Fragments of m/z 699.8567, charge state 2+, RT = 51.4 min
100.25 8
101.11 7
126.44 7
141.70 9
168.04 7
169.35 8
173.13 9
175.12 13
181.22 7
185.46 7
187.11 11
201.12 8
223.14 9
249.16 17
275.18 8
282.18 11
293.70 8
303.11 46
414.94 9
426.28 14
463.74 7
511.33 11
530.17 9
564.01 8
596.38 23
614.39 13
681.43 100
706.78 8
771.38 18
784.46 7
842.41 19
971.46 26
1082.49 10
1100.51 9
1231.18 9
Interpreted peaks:
175.12 → y1
187.11 → b2
282.18 → b3-H2O
771.38 → y6
842.41 → y7
971.46 → y8
1082.49 → y9-NH3
Rank 1: VSLQEASSFFQR, probability 90%
Formula: C62H95N17O20; Monoisotopic mass: 1397.6939 Da; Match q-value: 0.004; From protein: Proline-rich protein 4 (PRR4, Q16378); Protein positions: 110-121; Neutral mass: 1397.699 Da; Specificity: one end was not made by the enzyme; Order taken from the database: V1-S2, L3-Q4, S7-Q11

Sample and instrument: The biological source of the sample is Homo sapiens. Protease: trypsin. The mass spectrometer used was Q Exactive HF-X, with HCD as the fragmentation method.